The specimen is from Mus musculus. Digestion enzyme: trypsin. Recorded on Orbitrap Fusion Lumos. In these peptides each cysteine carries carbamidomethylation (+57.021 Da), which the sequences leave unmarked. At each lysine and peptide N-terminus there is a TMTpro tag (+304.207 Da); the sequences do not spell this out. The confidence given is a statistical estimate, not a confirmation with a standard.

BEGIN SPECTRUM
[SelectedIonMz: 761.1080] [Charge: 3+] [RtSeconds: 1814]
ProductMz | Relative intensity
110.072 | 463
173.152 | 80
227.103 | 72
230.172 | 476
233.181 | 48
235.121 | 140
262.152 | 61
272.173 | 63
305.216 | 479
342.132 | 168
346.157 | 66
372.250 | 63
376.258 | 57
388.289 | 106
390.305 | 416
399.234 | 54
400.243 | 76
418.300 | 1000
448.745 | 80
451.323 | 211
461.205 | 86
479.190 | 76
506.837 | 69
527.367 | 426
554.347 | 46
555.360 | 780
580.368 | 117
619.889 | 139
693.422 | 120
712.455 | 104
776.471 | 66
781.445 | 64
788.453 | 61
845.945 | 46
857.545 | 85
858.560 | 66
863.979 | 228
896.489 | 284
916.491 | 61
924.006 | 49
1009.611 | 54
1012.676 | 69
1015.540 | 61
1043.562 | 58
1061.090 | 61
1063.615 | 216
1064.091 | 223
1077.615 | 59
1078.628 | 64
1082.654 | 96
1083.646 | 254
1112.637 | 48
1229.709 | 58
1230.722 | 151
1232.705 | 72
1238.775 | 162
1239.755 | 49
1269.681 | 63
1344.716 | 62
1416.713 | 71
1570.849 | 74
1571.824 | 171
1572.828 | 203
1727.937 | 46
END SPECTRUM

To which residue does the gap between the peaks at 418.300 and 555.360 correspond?
Subtraction gives 137.060, which matches the residue mass of histidine (H) (137.059).

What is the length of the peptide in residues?
A total of 11 residues.

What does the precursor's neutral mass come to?
It is 2280.302 Da, since (m/z − 1.00728) × 3 gives that value.

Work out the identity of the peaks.
m/z 451.323: y1 +K
m/z 580.368: y2 +E
m/z 1012.676: y3 +K
m/z 506.837: y3++
m/z 1238.775: y5 +PE
m/z 619.889: y5++
m/z 693.422: y6++ +F
m/z 863.979: y9++ +PED
m/z 418.300: b1 +L
m/z 555.360: b2 +H
m/z 781.445: b4 +PE
m/z 896.489: b5 +D
m/z 448.745: b5++
m/z 1043.562: b6 +F
m/z 924.006: y10-NH3++
m/z 390.305: a1
m/z 527.367: a2
m/z 227.103: internal PE
m/z 235.121: internal HP
m/z 342.132: internal PED
m/z 479.190: internal HPED
m/z 788.453: internal PEKE
m/z 110.072: imm H
m/z 305.216: tag ion

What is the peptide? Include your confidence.
LHPEDFPEKEK (99%)

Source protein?
NADH dehydrogenase [ubiquinone] 1 subunit C2 (Ndufc2, Q9CQ54), residues 96 to 106.

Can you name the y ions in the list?
y1, y2, y3, y5, y6 and y9.